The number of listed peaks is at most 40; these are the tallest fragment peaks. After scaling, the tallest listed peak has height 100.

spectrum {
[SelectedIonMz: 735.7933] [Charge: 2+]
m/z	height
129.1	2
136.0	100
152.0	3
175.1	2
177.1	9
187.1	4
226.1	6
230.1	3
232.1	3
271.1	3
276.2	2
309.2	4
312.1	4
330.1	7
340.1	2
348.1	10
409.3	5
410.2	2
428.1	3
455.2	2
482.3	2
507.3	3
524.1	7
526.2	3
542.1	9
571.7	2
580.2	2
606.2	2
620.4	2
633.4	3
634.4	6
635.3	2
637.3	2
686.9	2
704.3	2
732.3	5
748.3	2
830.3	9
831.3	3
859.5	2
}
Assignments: nothing assigned
Top candidate: unassigned

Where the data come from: This one is from Mus musculus. Data were collected on Orbitrap Fusion Lumos. Fragment tolerance: 0.5 m/z.